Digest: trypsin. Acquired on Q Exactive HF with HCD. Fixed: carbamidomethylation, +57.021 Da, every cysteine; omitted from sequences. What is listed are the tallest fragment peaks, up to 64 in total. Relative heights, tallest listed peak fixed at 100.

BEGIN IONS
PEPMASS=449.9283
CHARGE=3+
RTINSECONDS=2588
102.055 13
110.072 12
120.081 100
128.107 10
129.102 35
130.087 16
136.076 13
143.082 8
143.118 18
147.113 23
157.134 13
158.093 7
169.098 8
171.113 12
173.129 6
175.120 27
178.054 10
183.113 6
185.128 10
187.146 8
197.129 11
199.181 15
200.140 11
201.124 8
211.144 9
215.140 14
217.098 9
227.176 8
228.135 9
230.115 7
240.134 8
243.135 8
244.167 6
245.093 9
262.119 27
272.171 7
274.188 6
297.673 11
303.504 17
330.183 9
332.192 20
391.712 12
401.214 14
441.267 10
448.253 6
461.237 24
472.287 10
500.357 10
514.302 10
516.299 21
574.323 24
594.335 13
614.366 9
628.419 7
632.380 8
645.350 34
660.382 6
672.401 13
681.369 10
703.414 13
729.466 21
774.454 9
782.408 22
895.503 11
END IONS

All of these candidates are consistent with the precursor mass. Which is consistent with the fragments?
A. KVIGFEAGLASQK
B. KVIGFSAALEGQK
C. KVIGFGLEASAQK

B
Matched fragment ions of the b and y series: 1 for A, 8 for B and 1 for C.

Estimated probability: 99%
Interpreted peaks:
m/z 147.11: y1
m/z 332.19: y3
m/z 461.24: y4
m/z 574.32: y5
m/z 645.35: y6
m/z 632.38: b6
m/z 703.41: b7
m/z 774.45: b8
m/z 129.10: y1-H2O
m/z 130.09: y1-NH3
m/z 211.14: b2-NH3
m/z 614.37: b6-H2O
m/z 230.12: internal SAA
m/z 102.06: immonium E
m/z 120.08: immonium F